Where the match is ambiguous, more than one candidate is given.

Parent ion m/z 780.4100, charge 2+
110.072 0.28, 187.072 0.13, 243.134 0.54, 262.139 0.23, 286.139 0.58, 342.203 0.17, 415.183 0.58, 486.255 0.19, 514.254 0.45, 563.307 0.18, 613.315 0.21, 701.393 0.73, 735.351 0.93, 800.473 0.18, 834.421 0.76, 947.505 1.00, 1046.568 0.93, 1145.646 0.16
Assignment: GDLEVVIVGDTTVDK
P(correct): 0.99
Competing matches: nothing close
Precursor mass error: -2.3 ppm
Share of listed intensity explained: 84%
Backbone bonds with an ion: 8 of 14
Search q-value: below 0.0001
Species: Caulobacter vibrioides
Order not fixed by the main ion series: G1-L3, G9-D10, T11-V13, D14-K15
Explained peaks: 243.134 internal LE, 262.139 y(2), 286.139 b(3), 342.203 internal LEV, 415.183 b(4), 486.255 a(5), 514.254 b(5), 563.307 y(5), 613.315 b(6), 735.351 y(7), 834.421 y(8), 947.505 y(9), 1046.568 y(10), 1145.646 y(11)

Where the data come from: The sample was obtained from Caulobacter vibrioides. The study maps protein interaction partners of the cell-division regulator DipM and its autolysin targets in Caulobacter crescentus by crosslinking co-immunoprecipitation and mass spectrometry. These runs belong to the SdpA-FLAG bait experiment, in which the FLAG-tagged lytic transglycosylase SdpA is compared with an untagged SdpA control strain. Recorded for this sample: strain: NA1000 derivative; material: cells; extract: anti-FLAG co-immunoprecipitation after formaldehyde crosslinking. Enzyme used for proteolysis: trypsin. MS instrument: Q Exactive Plus | fragmentation: HCD.